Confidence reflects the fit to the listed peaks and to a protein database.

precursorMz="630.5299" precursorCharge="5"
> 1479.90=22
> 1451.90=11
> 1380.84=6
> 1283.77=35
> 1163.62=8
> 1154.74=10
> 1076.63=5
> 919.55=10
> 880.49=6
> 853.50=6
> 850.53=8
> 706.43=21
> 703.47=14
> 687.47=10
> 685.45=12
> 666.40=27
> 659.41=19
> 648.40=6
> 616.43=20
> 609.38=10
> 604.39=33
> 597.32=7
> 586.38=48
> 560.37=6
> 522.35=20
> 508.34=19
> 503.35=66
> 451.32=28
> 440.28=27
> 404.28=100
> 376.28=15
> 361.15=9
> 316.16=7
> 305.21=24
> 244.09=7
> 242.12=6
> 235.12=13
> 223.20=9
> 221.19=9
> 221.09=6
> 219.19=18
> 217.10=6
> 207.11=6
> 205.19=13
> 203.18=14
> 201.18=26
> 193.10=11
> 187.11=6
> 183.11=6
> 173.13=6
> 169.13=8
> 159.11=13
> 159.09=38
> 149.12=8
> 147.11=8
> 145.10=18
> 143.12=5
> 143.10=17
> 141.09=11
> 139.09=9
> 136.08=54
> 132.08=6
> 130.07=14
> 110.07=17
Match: [iTRAQ8plex]-VVTVFSVADGYSENNVFYGHHAK[iTRAQ8plex]
Estimated confidence: highly likely
Other possibilities: none
Molecular formula: C130[13C]14H214N36[15N]2O41 | Monoisotopic mass: 3147.6239 Da | Intensity explained: 47% | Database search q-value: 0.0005 | Measured neutral mass: 3147.613 Da
Peak identities: {"b1": 404.28, "b2": 503.35, "immonium Y": 136.08, "b3-H2O": 586.38, "b3": 604.39, "y1": 451.32, "cleaved tag": 305.21, "y2": 522.35, "y3": 659.41, "immonium H": 110.07, "a1": 376.28, "b4": 703.47, "internal-SV-CO": 159.11, "b4-H2O": 685.45, "b6-H2O": 919.55, "y7": 1163.62, "b5": 850.53, "internal-EN": 244.09, "internal-SV": 187.11}

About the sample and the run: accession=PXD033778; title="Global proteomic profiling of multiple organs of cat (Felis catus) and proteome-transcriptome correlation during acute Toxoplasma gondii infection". The sample under study is from Felis catus. Conditions of this sample: time: 7 days post-infection. The protein sample was treated with trypsin for digestion. Acquisition was done on TripleTOF 5600.